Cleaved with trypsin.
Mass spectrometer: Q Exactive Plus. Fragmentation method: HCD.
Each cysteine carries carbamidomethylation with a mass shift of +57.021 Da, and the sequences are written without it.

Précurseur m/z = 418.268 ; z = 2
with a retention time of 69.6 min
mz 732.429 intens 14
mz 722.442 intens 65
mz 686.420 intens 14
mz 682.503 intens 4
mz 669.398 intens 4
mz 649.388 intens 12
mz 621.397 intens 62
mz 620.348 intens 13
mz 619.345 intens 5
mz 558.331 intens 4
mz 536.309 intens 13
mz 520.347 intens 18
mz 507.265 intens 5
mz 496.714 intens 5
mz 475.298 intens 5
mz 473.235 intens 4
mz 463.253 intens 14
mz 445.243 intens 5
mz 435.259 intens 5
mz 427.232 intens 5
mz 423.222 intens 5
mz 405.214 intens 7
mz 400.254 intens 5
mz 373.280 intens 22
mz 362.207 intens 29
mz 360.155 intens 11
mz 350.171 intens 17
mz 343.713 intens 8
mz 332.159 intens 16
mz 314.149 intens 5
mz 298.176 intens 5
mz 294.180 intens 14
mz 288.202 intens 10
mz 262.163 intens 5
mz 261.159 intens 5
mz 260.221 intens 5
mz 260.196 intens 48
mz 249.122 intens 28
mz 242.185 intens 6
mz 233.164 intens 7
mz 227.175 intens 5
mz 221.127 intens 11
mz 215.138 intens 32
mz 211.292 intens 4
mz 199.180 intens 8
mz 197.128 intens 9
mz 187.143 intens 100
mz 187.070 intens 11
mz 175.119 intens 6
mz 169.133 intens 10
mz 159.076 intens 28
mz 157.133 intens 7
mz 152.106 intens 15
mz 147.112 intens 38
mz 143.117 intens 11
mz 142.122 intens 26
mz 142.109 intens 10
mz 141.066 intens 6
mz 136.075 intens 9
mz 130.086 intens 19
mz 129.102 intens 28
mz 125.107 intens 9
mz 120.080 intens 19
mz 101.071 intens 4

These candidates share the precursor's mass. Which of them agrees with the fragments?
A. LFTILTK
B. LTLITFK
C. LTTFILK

Which one? C, LTTFILK. Tally of matched b and y ions: 5 for A, 5 for B and 8 for C.

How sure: confident
Peak identities: {"147.112": "y1", "260.196": "y2", "373.280": "y3", "520.347": "y4", "621.397": "y5", "722.442": "y6", "215.138": "b2", "463.253": "b4", "129.102": "y1-18", "130.086": "y1-17", "242.185": "y2-18", "197.128": "b2-18", "298.176": "b3-18", "445.243": "b4-18", "558.331": "b5-18", "187.143": "a2", "435.259": "a4", "199.180": "int. IL-28", "221.127": "int. TF-28", "227.175": "int. IL", "233.164": "int. FI-28", "249.122": "int. TF", "261.159": "int. FI", "332.159": "int. TTF-18", "350.171": "int. TTF", "362.207": "int. TFI", "120.080": "F immonium"}